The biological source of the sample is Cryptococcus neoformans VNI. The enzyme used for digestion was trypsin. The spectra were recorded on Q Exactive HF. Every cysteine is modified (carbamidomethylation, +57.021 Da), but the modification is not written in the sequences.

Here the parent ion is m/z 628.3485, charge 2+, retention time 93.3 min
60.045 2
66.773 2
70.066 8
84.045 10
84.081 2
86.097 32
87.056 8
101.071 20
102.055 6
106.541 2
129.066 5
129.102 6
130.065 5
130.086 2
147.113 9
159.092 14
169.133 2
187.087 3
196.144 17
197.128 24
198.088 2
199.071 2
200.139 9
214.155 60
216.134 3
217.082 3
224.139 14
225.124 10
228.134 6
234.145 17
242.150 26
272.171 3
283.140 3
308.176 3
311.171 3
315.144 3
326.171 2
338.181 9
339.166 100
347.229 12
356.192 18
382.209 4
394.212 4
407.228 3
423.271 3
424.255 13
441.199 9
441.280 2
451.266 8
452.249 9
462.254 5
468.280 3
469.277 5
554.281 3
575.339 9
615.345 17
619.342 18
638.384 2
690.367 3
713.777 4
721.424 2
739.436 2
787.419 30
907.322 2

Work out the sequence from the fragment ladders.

The precursor is at m/z 628.3485, its charge is 2+, and its neutral mass is 1254.682 Da.

With water plus a proton (19.018) as the starting point, the y ladder from the C-terminus reads:
y1 147.113: +128.095 = K
y2 234.145: +87.032 = S
y3 347.229: +113.084 = L/I
y4 462.254: +115.025 = D
y5 575.339: +113.085 = L/I
y6 690.367: +115.028 = D
y7 787.419: +97.052 = P
Between the last y ion and the whole peptide (MH+): 468.27 = a gap of unknown composition

b series from the N-terminal end, starting value H+ (1.007):
b2 242.150: +241.143 = tentatively L/I + Q, order unknown
b3 356.192: +114.042 = N
b4 469.277: +113.085 = L/I

Combined: [241.143 Da]NLPDLDLSK. These steps give only the mass of each gap. Mass does not tell L from I, so L stands for either.

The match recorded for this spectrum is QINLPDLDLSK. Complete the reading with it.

241.143: QI, 241.143 by calculation
Calculated mass 1254.682 Da; observed 1254.682 Da.

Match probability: 99%
Peak assignments:
ion	m/z
imm S	60.045
imm P	70.066
imm Q-NH3	84.045
imm K-NH3	84.081
imm L/I	86.097
imm N	87.056
a1	101.071
y1-H2O	129.102
y1-NH3	130.086
y1	147.113
internal IN-CO	200.139
a2	214.155
y2-H2O	216.134
b2-H2O	224.139
b2-NH3	225.124
internal IN	228.134
y2	234.145
b2	242.150
internal LPD	326.171
b3-H2O	338.181
b3-NH3	339.166
y3	347.229
b3	356.192
y7++	394.212
internal PDLD	441.199
a4	441.280
b4-H2O	451.266
b4-NH3	452.249
y4	462.254
b4	469.277
internal PDLDL	554.281
y5	575.339
parent-H2O++	619.342
y6	690.367
y7	787.419